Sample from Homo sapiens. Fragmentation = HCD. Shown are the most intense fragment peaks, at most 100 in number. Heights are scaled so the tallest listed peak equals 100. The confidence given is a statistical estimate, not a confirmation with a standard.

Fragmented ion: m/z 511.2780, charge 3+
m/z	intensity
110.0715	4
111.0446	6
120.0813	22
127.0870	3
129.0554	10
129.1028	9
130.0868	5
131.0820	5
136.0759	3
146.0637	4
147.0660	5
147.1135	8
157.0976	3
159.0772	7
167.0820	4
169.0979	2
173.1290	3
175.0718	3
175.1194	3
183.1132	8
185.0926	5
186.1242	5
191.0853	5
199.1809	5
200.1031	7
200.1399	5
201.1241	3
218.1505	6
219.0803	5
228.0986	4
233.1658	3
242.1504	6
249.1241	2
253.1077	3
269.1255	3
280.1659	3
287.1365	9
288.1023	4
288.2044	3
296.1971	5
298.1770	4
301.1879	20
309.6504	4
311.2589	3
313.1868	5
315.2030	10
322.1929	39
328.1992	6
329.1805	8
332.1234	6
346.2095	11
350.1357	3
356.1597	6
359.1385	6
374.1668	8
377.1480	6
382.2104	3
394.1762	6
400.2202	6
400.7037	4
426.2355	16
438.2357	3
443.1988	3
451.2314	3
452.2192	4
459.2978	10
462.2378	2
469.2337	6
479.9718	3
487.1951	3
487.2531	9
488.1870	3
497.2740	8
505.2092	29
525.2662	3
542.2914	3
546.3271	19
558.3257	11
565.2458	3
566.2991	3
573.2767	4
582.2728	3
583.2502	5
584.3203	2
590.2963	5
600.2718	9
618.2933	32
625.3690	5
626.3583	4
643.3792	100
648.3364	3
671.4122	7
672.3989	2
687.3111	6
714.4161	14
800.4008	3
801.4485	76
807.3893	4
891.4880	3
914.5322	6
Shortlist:
1. MSSAQLISAPSLQAK, probability 99%
PTMs: none
Precursor mass error: +3.0 ppm
Matched intensity: 67%
Cleavages seen: 12 of 14
Measured neutral mass: 1530.812 Da
Stretches of unproven order: M1-S2, S3-A4
Explained peaks: 129.10 y1-H2O; 130.09 y1-NH3; 131.08 int(SA-CO); 147.11 y1; 157.10 int(PS-CO); 159.08 int(SA); 167.08 int(PS-H2O); 169.10 int(AP); 175.07 int(SS); 185.09 int(PS); 191.09 a2; 200.10 int(AQ); 200.14 y2-H2O; 201.12 y2-NH3; 218.15 y2; 219.08 b2; 242.15 int(QL); 269.13 int(SAQ-H2O); 280.17 int(PSL-H2O); 287.14 int(SAQ); 288.10 b3-H2O; 298.18 int(PSL); 313.19 y6-H2O++; 322.19 y6++; 328.20 y3-H2O; 329.18 y3-NH3; 346.21 y3; 359.14 b4-H2O; 374.17 int(SSAQ); 377.15 b4; 400.22 int(SAQL); 426.24 int(PSLQ); 459.30 y4; 487.20 b5-H2O; 488.19 b5-NH3; 497.27 int(PSLQA); 505.21 b5; 546.33 y5; 590.30 a6; 618.29 b6; 625.37 y6-H2O; 626.36 y6-NH3; 643.38 y6; 714.42 y7; 800.40 b8-H2O; 801.45 y8; 914.53 y9